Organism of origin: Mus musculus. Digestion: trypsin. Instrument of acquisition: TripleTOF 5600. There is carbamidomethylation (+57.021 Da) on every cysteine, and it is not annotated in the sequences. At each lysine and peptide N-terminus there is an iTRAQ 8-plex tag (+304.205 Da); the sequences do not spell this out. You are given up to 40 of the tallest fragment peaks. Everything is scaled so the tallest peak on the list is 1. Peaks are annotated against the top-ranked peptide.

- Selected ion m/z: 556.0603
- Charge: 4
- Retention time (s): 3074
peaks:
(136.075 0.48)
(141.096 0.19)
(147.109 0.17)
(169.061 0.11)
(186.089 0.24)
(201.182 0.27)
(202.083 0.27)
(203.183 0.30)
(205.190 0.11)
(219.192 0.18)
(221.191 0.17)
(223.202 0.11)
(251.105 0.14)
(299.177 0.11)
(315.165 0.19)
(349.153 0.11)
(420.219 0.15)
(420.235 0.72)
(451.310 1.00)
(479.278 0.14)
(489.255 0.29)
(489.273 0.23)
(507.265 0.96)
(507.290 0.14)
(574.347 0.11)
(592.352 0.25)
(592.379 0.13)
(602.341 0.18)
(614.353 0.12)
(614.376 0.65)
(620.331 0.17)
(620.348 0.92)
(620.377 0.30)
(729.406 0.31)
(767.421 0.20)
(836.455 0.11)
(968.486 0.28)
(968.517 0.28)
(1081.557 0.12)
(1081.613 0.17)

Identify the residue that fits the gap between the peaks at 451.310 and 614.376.
Gap: 163.066 | Match: tyrosine (Y) | Residue mass: 163.063

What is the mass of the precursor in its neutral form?
It comes to 2220.212 Da, via (m/z − 1.00728) × 4.

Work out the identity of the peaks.
451.310 y_1 +K | 614.376 y_2 +Y | 729.406 y_3 +D | 420.235 b_1 +D | 507.265 b_2 +S | 620.348 b_3 +I | 767.421 b_4 +F | 968.486 b_6 +SN | 1081.557 b_7 +L | 299.177 y_2-NH3^2 | 489.255 b_2-H2O | 602.341 b_3-H2O | 479.278 a_2 | 592.352 a_3 | 315.165 int(SNL) | 136.075 Imm-Y

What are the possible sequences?
DSIFSNLIGQLDYK
Confidence in the match: very high

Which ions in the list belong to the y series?
y1, y2 and y3.

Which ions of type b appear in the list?
b1, b2, b3, b4, b6 and b7.

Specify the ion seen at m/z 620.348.
What appears at m/z 620.348 is b_3, namely the first 3 residues (DSI), charge 1+.